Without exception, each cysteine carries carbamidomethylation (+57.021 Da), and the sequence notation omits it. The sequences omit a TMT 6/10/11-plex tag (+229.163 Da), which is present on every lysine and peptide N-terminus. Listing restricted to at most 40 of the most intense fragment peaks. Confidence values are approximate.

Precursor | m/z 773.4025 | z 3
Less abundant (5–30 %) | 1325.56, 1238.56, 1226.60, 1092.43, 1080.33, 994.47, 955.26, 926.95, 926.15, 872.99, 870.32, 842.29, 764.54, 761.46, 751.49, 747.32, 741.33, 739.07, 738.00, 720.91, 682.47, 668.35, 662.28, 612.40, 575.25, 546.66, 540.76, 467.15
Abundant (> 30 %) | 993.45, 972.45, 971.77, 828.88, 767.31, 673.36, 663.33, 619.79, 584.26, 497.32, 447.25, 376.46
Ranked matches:
* EPADLDPEAASPAYSQAK, good, 90%
Modified residues: only the fixed ones; Chemical formula: C96[13C]8H162N22[15N]2O35; Calculated monoisotopic mass: 2317.1844 Da; Precursor error: +0.6 ppm; Bond coverage: 9 of 17; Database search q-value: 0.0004; Species: Mus musculus
Fragment ions:
- y2, 447.25
- y3, 575.25
- y4, 662.28
- y7, 993.45
- y7(2+), 497.32
- y8(2+), 540.76
- b6, 870.32
- b9(2+), 584.26
- b10, 1238.56
- b10(2+), 619.79
- b11, 1325.56
- b11(2+), 663.33
- b13(2+), 747.32
- b14(2+), 828.88
- b17(2+), 971.77
- precursor-H2O(3+), 767.31
- y7+i, 994.47

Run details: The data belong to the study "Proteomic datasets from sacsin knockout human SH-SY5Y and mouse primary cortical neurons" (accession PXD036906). Source organism: Mus musculus. Proteins were digested with trypsin. Fragmentation was done with CID. Low-resolution MS/MS; allow 0.5 m/z on fragment masses.